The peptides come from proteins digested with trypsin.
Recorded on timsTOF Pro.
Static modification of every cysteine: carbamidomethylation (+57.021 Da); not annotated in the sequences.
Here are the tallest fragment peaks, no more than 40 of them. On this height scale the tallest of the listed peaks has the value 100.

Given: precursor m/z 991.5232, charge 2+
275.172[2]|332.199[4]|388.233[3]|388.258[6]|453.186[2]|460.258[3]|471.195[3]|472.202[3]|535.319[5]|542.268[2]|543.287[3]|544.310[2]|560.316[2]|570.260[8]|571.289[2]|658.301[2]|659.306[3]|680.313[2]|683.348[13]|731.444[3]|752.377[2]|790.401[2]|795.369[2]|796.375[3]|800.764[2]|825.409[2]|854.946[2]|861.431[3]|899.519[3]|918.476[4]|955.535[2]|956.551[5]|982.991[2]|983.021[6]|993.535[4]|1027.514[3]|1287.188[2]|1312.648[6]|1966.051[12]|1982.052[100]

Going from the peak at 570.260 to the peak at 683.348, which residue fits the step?
For a gap of 113.088, the match is leucine or isoleucine (L/I), with residue mass 113.084.

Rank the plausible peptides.
EGHFVLSSGLHSPVFLQK
Confidence: 0.99

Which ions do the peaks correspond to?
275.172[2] y2|332.199[4] none|388.233[3] none|388.258[6] y3|453.186[2] b4-H2O|460.258[3] none|471.195[3] b4|472.202[3] none|535.319[5] y4|542.268[2] a5|543.287[3] none|544.310[2] none|560.316[2] none|570.260[8] b5|571.289[2] none|658.301[2] none|659.306[3] none|680.313[2] none|683.348[13] b6|731.444[3] y6|752.377[2] b7-H2O|790.401[2] none|795.369[2] none|796.375[3] none|800.764[2] none|825.409[2] none|854.946[2] none|861.431[3] none|899.519[3] none|918.476[4] b17²⁺|955.535[2] y8|956.551[5] none|982.991[2] none|983.021[6] parent-NH3²⁺|993.535[4] none|1027.514[3] b10|1287.188[2] none|1312.648[6] none|1966.051[12] none|1982.052[100] parent

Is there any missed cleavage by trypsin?
Missed sites: 0.